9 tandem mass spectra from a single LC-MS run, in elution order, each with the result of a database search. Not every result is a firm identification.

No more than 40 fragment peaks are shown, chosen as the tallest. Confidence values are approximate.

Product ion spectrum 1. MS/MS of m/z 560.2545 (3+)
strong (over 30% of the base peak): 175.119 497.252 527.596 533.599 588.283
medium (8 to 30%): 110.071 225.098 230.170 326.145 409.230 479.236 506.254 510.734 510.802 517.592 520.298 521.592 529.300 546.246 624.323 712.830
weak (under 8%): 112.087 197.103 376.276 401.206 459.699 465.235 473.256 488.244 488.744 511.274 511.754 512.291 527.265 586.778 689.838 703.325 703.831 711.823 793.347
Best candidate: [+229.1629]-GGEDGRSS[+79.9663]SGAPHR [0.40]; alternatively [+229.1629]-GGEDGRS[+79.9663]SSGAPHR [0.30]
Too few site-determining ions to place the modification firmly.
Peak labels for the first candidate:
175.119 y1
409.230 y3
624.323 y6
546.246 y10++
473.256 b3
588.283 b4
401.206 b6++
497.252 y10-H3PO4++
479.236 b8-H3PO4++
586.778 b11-H3PO4++
703.831 b13-H3PO4++
527.596 prec-H3PO4+++
110.071 immonium H
112.087 immonium R-NH3
230.170 cleaved tag

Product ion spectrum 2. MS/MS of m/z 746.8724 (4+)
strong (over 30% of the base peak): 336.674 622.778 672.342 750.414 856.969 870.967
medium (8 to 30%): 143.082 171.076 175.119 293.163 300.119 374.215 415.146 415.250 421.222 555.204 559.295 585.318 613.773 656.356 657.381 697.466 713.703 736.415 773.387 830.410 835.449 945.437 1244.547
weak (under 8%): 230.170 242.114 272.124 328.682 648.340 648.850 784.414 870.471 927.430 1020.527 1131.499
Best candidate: [+229.1629]-GQPGAQGVK[+229.1629]GEPGAPGENGT[+79.9663]PGQAGAR with an M+1 precursor [0.30]; alternatively [+229.1629]-GQPGAQGVK[+229.1629]GEPGAPGEN[+0.9840]GT[+79.9663]PGQAGAR [0.20]; alternatively [+229.1629]-GQEILHC[+57.0215]YGPHESRM[+15.9949]GVAERQQR with an M+1 precursor [0.10]
Peak labels for the first candidate:
175.119 y1
374.215 y4
559.295 y6
656.356 y7
328.682 y7++
415.250 b2
750.414 b6-H2O
230.170 cleaved tag

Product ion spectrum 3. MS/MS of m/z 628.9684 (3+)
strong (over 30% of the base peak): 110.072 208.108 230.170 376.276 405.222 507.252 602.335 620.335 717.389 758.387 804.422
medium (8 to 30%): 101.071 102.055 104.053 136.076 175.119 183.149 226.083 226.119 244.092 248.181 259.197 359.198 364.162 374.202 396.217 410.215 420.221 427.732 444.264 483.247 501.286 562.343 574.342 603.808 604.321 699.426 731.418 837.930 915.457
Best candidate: [+229.1629]-VN[+0.9840]GT[+79.9663]SSPQSPLSTSGR [0.90]
Mods: a TMT 6/10/11-plex tag on the N-terminus, deamidation on N2 and phosphorylation on T4 | Elemental formula: C71[13C]4H127N21[15N]O32P | Bonds covered: 8 of 15
Peak labels:
175.119 y1
420.221 y4
507.252 y5
620.335 y6
717.389 y7
359.198 y7++
804.422 y8
444.264 b2
501.286 b3
915.457 y9-NH3
758.387 b6-H3PO4
226.119 int(PQ)
101.071 immonium Q
230.170 cleaved tag

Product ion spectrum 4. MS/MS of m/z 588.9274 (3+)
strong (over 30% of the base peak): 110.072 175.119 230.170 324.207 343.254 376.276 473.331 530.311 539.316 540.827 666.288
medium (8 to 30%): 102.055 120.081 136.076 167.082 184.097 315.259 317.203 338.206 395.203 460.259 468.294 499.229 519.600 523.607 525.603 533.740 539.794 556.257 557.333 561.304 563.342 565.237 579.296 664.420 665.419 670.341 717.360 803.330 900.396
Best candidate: [+229.1629]-IPC[+57.0215]S[+79.9663]PPHTMGSDR with an M+1 precursor [0.99]
Mods: a TMT 6/10/11-plex tag on the N-terminus, carbamidomethylation on C3 and phosphorylation on S4 | Elemental formula: C67[13C]4H116N20[15N]O25PS2 | Bonds covered: 6 of 12
Peak labels:
175.119 y1
565.237 y5
666.288 y6
900.396 y8
499.229 y9++
343.254 b1
533.740 y10-H3PO4++
315.259 a1
110.072 immonium H
230.170 cleaved tag

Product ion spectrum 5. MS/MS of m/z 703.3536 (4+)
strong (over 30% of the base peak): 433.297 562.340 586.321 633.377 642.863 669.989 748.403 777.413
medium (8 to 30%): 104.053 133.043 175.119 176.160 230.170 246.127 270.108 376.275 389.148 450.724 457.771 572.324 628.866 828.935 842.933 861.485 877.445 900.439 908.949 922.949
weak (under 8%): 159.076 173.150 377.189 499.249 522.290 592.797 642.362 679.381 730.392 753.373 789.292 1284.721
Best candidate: [+229.1629]-AHSAC[+57.0215]SWEIVRVQLSWARS[+79.9663]TR with an M+1 precursor [0.20]; alternatively [+229.1629]-ADTAWNAVLLRY[+79.9663]FNPIGAHASGR with an M+1 precursor [0.15]; alternatively [+229.1629]-ADTAWN[+0.9840]AVLLRY[+79.9663]FNPIGAHASGR [0.10]; alternatively [+229.1629]-ADTAWNAVLLRY[+79.9663]FN[+0.9840]PIGAHASGR [0.05]
Peak labels for the first candidate:
175.119 y1
877.445 b13++
572.324 y5-H3PO4
133.043 immonium C(cam)
230.170 cleaved tag

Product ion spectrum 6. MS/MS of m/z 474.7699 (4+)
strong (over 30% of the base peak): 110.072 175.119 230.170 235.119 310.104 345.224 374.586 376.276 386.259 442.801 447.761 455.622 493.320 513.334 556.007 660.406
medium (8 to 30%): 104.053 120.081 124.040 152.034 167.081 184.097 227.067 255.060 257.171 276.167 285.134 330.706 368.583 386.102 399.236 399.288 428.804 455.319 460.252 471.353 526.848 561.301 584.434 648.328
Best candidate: [+229.1629]-K[+229.1629]PLSVS[+79.9663]PSTDGLR with an M+1 precursor [0.85]; alternatively [+229.1629]-K[+229.1629]PLS[+79.9663]VSPSTDGLR with an M+1 precursor [0.05]
Too few site-determining ions to place the modification firmly.
Mods: a TMT 6/10/11-plex tag on the N-terminus, a TMT 6/10/11-plex tag on K1 and phosphorylation on S6 | Elemental formula: C74[13C]8H142N19[15N]2O27P | Bonds covered: 7 of 12
Peak labels for the first candidate:
175.119 y1
345.224 y3
460.252 y4
561.301 y5
648.328 y6
399.288 b3++
442.801 b4++
526.848 b6-H3PO4++
230.170 cleaved tag

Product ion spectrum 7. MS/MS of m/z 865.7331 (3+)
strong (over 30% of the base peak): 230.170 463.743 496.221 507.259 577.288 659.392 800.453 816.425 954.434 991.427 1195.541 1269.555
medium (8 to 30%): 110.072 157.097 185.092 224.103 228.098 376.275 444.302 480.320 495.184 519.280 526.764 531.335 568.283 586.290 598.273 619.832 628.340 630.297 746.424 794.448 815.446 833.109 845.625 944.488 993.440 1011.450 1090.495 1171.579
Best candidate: [+229.1629]-TLSQSS[+79.9663]ESGTLPSGPPGHTMEVS [0.60]; alternatively [+229.1629]-TLSQSSES[+79.9663]GTLPSGPPGHTMEVS [0.25]
Too few site-determining ions to place the modification firmly.
Peak labels for the first candidate:
954.434 y9
1011.450 y10
1195.541 y12
598.273 y12++
444.302 b2
531.335 b3
659.392 b4
746.424 b5
993.440 y10-H2O
815.446 b6-H3PO4
944.488 b7-H3PO4
1269.555 b10-H2O
110.072 immonium H
230.170 cleaved tag

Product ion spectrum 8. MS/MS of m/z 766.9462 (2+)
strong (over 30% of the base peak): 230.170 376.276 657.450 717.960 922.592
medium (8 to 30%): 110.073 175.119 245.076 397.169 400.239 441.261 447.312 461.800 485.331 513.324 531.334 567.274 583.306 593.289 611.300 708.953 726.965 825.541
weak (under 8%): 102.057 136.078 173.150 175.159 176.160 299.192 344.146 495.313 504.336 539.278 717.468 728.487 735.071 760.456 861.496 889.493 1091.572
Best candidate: [+229.1629]-S[+79.9663]TIPPAPLAK[+229.1629] [0.99]
Mods: a TMT 6/10/11-plex tag on the N-terminus, phosphorylation on S1 and a TMT 6/10/11-plex tag on K10 | Elemental formula: C62[13C]8H120N13[15N]2O20P | Bonds covered: 7 of 9
Peak labels:
376.276 y1
447.312 y2
657.450 y4
728.487 y5
825.541 y6
922.592 y7
461.800 y7++
397.169 b1
611.300 b3
400.239 b2-H3PO4
513.324 b3-H3PO4
593.289 b3-H2O
583.306 a3
717.960 prec-H3PO4++
230.170 cleaved tag

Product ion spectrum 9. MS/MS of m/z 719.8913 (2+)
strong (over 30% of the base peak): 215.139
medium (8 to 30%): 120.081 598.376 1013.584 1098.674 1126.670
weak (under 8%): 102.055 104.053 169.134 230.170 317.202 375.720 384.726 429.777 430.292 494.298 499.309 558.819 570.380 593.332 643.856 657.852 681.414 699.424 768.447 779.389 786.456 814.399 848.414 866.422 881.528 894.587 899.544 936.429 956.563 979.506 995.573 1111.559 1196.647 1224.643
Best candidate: [+229.1629]-SLS[+79.9663]VTSLGGLPV [0.99]
Mods: a TMT 6/10/11-plex tag on the N-terminus and phosphorylation on S3 | Elemental formula: C58[13C]4H109N13[15N]O22P | Bonds covered: 3 of 11
Peak labels:
215.139 y2
317.202 b1
1111.559 b9
1224.643 b10
499.309 b3-H3PO4
598.376 b4-H3PO4
699.424 b5-H3PO4
779.389 b5-H2O
786.456 b6-H3PO4
866.422 b6-H2O
899.544 b7-H3PO4
979.506 b7-H2O
956.563 b8-H3PO4
1013.584 b9-H3PO4
1126.670 b10-H3PO4
1196.647 a10
230.170 cleaved tag

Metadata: Sample species: Mus musculus. The study maps protein phosphorylation in mouse liver at day 5 after partial hepatectomy, the termination phase of liver regeneration. It compares this with control liver. Samples were TMT-labelled and pooled, fractionated by high-pH reverse-phase chromatography, and phosphopeptides were enriched before LC-MS/MS. Sample conditions: material: liver; extract: phosphopeptides (IMAC enrichment). Protease for the digest: trypsin. Spectra from Q Exactive Plus, fragmentation method HCD.